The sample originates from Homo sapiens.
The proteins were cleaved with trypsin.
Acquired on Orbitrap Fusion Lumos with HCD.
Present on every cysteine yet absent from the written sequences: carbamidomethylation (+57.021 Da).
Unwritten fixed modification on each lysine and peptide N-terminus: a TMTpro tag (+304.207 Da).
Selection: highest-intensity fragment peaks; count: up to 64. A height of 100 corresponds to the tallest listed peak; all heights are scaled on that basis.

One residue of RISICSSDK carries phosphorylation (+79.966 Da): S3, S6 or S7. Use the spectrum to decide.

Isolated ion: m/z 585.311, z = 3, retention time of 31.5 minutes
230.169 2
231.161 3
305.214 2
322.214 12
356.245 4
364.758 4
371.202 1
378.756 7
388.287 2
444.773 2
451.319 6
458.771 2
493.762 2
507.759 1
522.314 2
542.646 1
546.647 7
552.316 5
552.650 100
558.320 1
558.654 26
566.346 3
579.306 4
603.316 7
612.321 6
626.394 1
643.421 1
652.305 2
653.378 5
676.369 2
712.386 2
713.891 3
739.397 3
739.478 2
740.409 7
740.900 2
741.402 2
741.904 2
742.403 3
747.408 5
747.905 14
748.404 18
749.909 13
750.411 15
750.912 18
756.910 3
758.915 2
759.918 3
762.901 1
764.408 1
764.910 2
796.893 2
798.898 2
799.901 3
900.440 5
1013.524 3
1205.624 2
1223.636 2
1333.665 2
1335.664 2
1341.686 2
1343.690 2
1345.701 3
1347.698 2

When tested against y4 at 740.409, y5 at 900.440 and y6 at 1013.524, the placement at S3 holds and the placement at S6 does not. The site that agrees with y3 at 653.378, y4 at 740.409 and y5 at 900.440 is S3 and not S7. The peptide is RIS(+79.97)ICSSDK; the site is S3.

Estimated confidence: 0.99
Labelled peaks: 231.16 (b1^2+), 305.21 (tag ion), 322.21 (b3-H3PO4^2+), 371.20 (b3^2+), 378.76 (b4-H3PO4^2+), 451.32 (y1), 458.77 (b5-H3PO4^2+), 507.76 (b5^2+), 552.65 (precursor-H3PO4^3+), 566.35 (y2), 579.31 (precursor-H2O^3+), 603.32 (b8-H3PO4^2+), 643.42 (b3-H3PO4), 652.31 (b8^2+), 653.38 (y3), 740.41 (y4), 741.40 (b3), 900.44 (y5), 1013.52 (y6), 1205.62 (b8-H3PO4)